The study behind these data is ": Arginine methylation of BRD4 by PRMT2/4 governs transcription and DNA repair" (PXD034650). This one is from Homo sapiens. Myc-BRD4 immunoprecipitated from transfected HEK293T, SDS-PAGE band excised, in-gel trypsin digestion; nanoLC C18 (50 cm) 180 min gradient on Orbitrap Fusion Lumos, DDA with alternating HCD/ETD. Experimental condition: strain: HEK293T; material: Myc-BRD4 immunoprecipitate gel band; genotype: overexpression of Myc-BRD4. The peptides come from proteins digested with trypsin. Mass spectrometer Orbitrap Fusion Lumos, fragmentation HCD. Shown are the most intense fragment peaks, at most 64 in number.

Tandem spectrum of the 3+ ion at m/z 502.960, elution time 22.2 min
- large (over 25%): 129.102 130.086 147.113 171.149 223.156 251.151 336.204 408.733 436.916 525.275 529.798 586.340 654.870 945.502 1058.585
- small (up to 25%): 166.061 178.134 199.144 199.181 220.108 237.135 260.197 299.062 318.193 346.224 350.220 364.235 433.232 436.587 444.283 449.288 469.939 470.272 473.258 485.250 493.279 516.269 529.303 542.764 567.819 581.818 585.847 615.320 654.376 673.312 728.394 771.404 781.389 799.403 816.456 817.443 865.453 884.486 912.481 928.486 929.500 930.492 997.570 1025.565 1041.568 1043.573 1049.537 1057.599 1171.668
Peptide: VVHIIQ[Deamidated]SREPSLK, probability 99%
Bond coverage: 9 of 12; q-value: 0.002; Protein: Bromodomain-containing protein 4 (BRD4, O60885); Protein's organism: Homo sapiens; Measured neutral mass: 1505.858 Da
Peak annotations:
  436.92 y11 3+
  223.16 internal-HI-CO
  171.15 a2
  1058.59 y9
  251.15 internal-HI
  336.20 b3
  586.34 y10 2+
  654.87 y11 2+
  147.11 y1
  130.09 y1-NH3
  529.80 y9 2+
  129.10 y1-H2O
  408.73 y7 2+
  945.50 y8
  237.14 internal-VH
  816.46 y7
  444.28 y4
  1171.67 y10
  470.27 y12 3+ 13C
  260.20 y2
  469.94 y12 3+
  199.14 b2
  350.22 internal-VHI
  318.19 b3-H2O
  449.29 b4
  364.24 internal-HII
  473.26 y8 2+
  493.28 internal-HIIQ[Deamidated]
  1041.57 y9-NH3